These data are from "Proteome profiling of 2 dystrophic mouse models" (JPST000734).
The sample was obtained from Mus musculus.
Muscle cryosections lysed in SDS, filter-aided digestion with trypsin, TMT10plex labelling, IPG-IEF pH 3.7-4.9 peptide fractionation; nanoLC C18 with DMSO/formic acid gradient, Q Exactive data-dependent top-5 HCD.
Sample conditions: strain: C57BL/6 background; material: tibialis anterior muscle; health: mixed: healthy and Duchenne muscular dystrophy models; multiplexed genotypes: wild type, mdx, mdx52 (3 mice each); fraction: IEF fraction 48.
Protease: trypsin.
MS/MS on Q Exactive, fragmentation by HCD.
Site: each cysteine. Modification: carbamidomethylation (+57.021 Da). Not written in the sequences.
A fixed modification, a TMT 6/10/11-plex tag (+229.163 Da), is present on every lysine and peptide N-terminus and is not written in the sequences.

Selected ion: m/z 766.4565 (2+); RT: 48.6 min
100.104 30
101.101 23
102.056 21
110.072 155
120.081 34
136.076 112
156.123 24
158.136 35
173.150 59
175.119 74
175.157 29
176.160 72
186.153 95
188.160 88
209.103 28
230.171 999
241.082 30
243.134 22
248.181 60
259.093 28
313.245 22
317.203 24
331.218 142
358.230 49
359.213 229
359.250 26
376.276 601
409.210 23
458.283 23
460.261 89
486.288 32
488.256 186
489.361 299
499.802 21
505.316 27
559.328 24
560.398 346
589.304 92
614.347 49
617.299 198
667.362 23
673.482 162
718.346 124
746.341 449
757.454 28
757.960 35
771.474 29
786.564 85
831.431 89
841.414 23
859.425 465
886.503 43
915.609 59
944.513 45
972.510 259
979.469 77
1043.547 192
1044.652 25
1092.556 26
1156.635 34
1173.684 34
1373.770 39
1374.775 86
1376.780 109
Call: EEEELIALK
Certainty: 99%
Modifications: only the fixed ones | Formula: C63[13C]8H120N12[15N]2O22 | Calculated mass: 1530.8911 Da | Precursor mass error: +4.8 ppm | Cleavages seen: 8 of 8 | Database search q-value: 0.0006 | Measured neutral mass: 1530.898 Da | Order taken from the database: none
Labelled peaks: 102.056 (imm(E)); 230.171 (intact tag); 241.082 (internal EE-H2O); 243.134 (internal EL); 259.093 (internal EE); 331.218 (a1); 359.213 (b1); 359.250 (y1-NH3); 376.276 (y1); 460.261 (a2); 488.256 (b2); 489.361 (y2); 560.398 (y3); 589.304 (a3); 617.299 (b3); 673.482 (y4); 718.346 (a4); 746.341 (b4); 757.454 (prec-H2O^2); 757.960 (prec-H2O^2 13C); 786.564 (y5); 831.431 (a5); 841.414 (b5-H2O); 859.425 (b5); 915.609 (y6); 944.513 (a6); 972.510 (b6); 1043.547 (b7); 1044.652 (y7); 1156.635 (b8); 1173.684 (y8)